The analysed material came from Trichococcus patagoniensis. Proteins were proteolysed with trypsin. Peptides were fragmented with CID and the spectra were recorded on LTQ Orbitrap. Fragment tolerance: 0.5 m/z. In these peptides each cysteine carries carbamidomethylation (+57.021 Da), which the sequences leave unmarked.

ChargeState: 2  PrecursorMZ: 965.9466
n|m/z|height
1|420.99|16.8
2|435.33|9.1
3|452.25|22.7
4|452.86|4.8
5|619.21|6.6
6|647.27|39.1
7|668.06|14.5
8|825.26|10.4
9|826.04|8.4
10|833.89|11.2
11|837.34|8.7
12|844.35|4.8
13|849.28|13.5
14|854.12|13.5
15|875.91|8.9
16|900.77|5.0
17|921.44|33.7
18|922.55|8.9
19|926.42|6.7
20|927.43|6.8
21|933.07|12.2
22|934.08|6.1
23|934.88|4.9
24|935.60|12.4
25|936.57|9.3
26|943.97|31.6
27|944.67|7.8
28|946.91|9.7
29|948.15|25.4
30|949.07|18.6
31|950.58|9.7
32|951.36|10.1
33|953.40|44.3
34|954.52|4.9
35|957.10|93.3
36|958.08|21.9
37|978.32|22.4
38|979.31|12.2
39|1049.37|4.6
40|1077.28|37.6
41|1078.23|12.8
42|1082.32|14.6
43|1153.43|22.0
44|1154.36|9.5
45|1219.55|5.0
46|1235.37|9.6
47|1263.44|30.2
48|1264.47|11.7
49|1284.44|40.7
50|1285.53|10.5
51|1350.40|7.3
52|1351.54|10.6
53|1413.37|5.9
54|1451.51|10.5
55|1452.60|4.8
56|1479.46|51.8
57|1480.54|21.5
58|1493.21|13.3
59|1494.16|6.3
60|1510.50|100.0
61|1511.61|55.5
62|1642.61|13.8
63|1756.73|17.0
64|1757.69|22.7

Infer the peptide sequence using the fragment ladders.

Given a precursor m/z of 965.9466 and a charge of 2+, the neutral mass equals 1929.879 Da.

y ions: C-terminus first, starting mass water plus a proton (19.018):
y 452.25: +433.23 = residues not identified by this step
y 668.06: +215.81 = a mass that would fit D + T, or E + S
y 854.12: +186.06 = W
y 953.40: +99.28 = V
y 1082.32: +128.92 = E
y 1153.43: +71.11 = A
y 1284.44: +131.01 = M
y 1413.37: +128.93 = E
y 1510.50: +97.13 = P
Taking the last y ion from MH+ leaves 420.39 = residues not identified by this step

b series | from N-terminus | start H+ (1.007):
b 420.99: +419.98 = residues not identified by this step
b 647.27: +226.28 = a mass that would fit E + P, or L/I + L/I
b 849.28: +202.01 = a mass that would fit A + M, or D + S, or T + T
b 978.32: +129.04 = E
b 1077.28: +98.96 = V
b 1263.44: +186.16 = W
b 1350.40: +86.96 = S
b 1479.46: +129.06 = E
b 1642.61: +163.15 = Y
b 1756.73: +114.12 = N
MH+ minus water minus the last b ion: 156.15 = R

The steps fix (419.98 Da)PEMAEVWSEYNR, where a mass stands for residues that they leave open.

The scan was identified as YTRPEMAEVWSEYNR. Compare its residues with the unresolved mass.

419.98: YTR, 420.212 by calculation
The peptide's calculated mass is 1929.868 Da.

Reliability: 99%
What each peak is: b3 420.99; y3 452.25; a5 619.21; b5 647.27; y5 668.06; y13²⁺ 833.89; y6-NH3 837.34; b7 849.28; y6 854.12; y7 953.40; y7 iso1 954.52; p-H2O²⁺ 957.10; b8 978.32; b8 iso1 979.31; a9 1049.37; b9 1077.28; b9 iso1 1078.23; y8 1082.32; y9 1153.43; y9 iso1 1154.36; b10 1263.44; b10 iso1 1264.47; y10 1284.44; y10 iso1 1285.53; b11 1350.40; y11 1413.37; a12 1451.51; b12 1479.46; b12 iso1 1480.54; y12 1510.50; y12 iso1 1511.61; b13 1642.61; b14 1756.73; b14 iso1 1757.69